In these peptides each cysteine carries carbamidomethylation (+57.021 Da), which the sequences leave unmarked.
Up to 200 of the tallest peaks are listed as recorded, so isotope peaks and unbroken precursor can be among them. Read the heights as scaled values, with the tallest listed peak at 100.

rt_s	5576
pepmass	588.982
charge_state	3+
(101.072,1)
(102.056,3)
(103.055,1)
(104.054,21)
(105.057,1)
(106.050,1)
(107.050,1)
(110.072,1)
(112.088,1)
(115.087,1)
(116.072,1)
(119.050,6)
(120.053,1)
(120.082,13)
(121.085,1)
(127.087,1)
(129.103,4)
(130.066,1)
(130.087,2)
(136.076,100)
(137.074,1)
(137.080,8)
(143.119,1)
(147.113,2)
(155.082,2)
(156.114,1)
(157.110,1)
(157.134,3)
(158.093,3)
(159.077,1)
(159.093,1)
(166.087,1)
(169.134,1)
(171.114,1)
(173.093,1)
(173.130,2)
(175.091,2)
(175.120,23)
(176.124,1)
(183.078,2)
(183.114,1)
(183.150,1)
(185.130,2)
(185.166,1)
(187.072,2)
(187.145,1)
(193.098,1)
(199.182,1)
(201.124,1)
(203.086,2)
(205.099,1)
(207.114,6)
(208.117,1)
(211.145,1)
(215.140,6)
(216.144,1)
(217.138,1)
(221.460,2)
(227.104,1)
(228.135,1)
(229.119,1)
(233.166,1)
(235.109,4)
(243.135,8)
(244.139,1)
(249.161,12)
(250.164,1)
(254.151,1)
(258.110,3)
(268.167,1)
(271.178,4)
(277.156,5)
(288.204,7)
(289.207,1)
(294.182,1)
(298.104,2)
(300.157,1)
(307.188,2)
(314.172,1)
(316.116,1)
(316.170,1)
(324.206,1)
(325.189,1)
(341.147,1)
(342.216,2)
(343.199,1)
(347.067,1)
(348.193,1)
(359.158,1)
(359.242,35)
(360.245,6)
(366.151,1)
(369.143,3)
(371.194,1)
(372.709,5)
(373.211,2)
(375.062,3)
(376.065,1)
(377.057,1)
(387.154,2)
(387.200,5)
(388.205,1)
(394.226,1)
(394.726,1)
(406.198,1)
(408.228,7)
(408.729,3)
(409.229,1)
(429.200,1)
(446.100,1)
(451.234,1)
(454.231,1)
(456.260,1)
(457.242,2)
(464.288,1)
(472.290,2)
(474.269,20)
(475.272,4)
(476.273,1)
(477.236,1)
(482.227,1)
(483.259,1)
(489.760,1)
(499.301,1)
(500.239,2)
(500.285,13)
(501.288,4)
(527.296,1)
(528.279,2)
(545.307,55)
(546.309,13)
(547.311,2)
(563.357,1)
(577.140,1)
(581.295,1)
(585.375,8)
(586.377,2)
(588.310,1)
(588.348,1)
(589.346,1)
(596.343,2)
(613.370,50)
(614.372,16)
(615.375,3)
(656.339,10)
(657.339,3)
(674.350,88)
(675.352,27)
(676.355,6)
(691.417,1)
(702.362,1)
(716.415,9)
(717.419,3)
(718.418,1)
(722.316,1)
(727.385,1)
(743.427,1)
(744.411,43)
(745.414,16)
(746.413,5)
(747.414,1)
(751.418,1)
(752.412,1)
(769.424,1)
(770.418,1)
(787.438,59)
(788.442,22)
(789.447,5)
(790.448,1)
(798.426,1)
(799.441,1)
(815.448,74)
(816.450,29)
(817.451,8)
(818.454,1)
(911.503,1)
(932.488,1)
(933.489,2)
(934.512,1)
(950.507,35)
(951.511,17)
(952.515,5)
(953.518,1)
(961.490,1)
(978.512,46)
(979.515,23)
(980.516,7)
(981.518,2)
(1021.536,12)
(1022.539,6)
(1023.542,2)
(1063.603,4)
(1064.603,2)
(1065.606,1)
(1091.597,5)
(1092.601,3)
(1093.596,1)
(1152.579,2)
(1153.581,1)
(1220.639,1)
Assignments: imm E 102.056, imm M 104.054, imm M 13C 105.057, imm R-NH3 112.088, imm Y 136.076, imm Y 13C 137.080, y1-H2O+ 157.110, internal AL-CO 157.134, y1-NH3+ 158.093, internal AD-CO 159.077, internal MA-CO 175.091, y1+ 175.120, y1+ 13C 176.124, internal AL 185.130, internal AD 187.072, internal MA 203.086, internal AY-CO 207.114, internal AY-CO 13C 208.117, internal EL-CO 215.140, internal EL-CO 13C 216.144, internal AY 235.109, internal EL 243.135, internal EL 13C 244.139, internal YL-CO 249.161, internal YL-CO 13C 250.164, internal ADA 258.110, y2-NH3+ 271.178, internal YL 277.156, y2+ 288.204, y2+ 13C 289.207, internal EAD-H2O 298.104, internal DAL 300.157, b5++ 307.188, internal LEA 314.172, internal EAD 316.116, internal LMA 316.170, y3-NH3+ 342.216, internal AYL 348.193, y3+ 359.242, y3+ 13C 360.245, internal MAY 366.151, internal ADAL 371.194, b6++ 372.709, b6++ 13C 373.211, internal EADA 387.154, b3+ 387.200, b3+ 13C 388.205, internal YLE 406.198, b7++ 408.228, b7++ 13C 408.729, b7++ 13C2 409.229, internal LEAD 429.200, y4-H2O+ 456.260, y4-NH3+ 457.242, a4+ 472.290, y4+ 474.269, y4+ 13C 475.272, y4+ 13C2 476.273, internal AYLE 477.236, b4-NH3+ 483.259, b8++ 489.760, b4+ 500.285, b4+ 13C 501.288, y5-H2O+ 527.296, y5-NH3+ 528.279, y5+ 545.307, y5+ 13C 546.309, y5+ 13C2 547.311, a5+ 585.375, a5+ 13C 586.377, b5-NH3+ 596.343, b5+ 613.370, b5+ 13C 614.372, b5+ 13C2 615.375, y6-H2O+ 656.339, y6-H2O+ 13C 657.339, y6+ 674.350, y6+ 13C 675.352, y6+ 13C2 676.355, a6+ 716.415, a6+ 13C 717.419, a6+ 13C2 718.418, b6-NH3+ 727.385, b6+ 744.411, b6+ 13C 745.414, b6+ 13C2 746.413, b6+ 13C3 747.414, y7-H2O+ 769.424, y7+ 787.438, y7+ 13C 788.442, y7+ 13C2 789.447, y7+ 13C3 790.448, b7-NH3+ 798.426, b7+ 815.448, b7+ 13C 816.450, b7+ 13C2 817.451, b7+ 13C3 818.454, y8-H2O+ 932.488, y8+ 950.507, y8+ 13C 951.511, y8+ 13C2 952.515, y8+ 13C3 953.518, b8-NH3+ 961.490, b8+ 978.512, b8+ 13C 979.515, b8+ 13C2 980.516, b8+ 13C3 981.518, y9+ 1021.536, y9+ 13C 1022.539, y9+ 13C2 1023.542, a9+ 1063.603, a9+ 13C 1064.603, a9+ 13C2 1065.606, b9+ 1091.597, b9+ 13C 1092.601, b9+ 13C2 1093.596, y10+ 1152.579, y10+ 13C 1153.581, b10+ 1220.639
First choice: RTELLMAYLEADALR - 0.99
Elemental formula: C77H129N21O24S; Theoretical neutral mass: 1763.9240 Da; Explained intensity: 92%; Backbone bonds with an ion: 12 of 14; Protein: Mitoguardin 1 (MIGA1, Q8NAN2); Taxon: Homo sapiens; Neutral mass: 1763.924 Da; Order not fixed by the main ion series: R1-E3

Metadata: The sample originates from Homo sapiens. Conditions of this sample: material: bladder tissue; method: LC-MS/MS, Q Exactive HF. Enzyme used for proteolysis: trypsin. The experiment used HCD for fragmentation.